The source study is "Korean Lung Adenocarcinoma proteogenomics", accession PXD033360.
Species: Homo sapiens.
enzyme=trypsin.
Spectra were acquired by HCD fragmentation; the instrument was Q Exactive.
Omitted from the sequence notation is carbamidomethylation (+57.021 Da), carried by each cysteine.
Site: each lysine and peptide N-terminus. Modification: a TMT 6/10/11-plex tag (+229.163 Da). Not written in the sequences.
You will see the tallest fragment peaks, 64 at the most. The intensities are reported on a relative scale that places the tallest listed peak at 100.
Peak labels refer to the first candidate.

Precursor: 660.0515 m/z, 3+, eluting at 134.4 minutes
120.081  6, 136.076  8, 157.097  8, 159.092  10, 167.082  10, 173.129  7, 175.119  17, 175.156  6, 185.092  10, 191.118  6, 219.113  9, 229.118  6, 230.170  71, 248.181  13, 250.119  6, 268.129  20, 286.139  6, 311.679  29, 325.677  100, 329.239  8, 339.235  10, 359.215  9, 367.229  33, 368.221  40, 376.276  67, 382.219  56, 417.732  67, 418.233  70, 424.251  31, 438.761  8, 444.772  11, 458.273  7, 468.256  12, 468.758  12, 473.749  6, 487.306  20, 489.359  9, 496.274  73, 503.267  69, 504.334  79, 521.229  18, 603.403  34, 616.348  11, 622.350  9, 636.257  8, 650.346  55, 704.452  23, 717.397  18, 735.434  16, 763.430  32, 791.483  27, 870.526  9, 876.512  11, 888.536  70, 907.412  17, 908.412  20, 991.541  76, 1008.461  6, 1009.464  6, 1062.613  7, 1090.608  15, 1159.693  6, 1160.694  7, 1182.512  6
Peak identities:
376.276 y1 +K
504.334 y2 +Q
603.403 y3 +V
704.452 y4 +T
791.483 y5 +S
888.536 y6 +P
444.772 y6++
367.229 b1 +H
424.251 b2 +G
650.346 b4 +PE
325.677 b4++
763.430 b5 +I
382.219 b5++
876.512 b6 +L
438.761 b6++
991.541 b7 +D
496.274 b7++
1090.608 b8 +V
487.306 y2-NH3
870.526 y6-H2O
339.235 a1
622.350 a4
735.434 a5
1062.613 a8
157.097 int(PS-CO)
167.082 int(PS-H2O)
185.092 int(PS)
229.118 int(LD)
268.129 int(PST-H2O)
286.139 int(PST)
230.170 whole tag
Rank 1: HGPEILDVPSTVQK
ID confidence: 99%
Mods: only the fixed ones
Molecular formula: C83[13C]8H150N20[15N]2O26
Monoisotopic mass: 1977.1301 Da
Share of listed intensity explained: 64%
Bond coverage: 12 of 13
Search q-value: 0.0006
Protein match: Fibronectin (FN1, P02751)
Location: 2097-2110
Species: Homo sapiens
Stretches of unproven order: P3-E4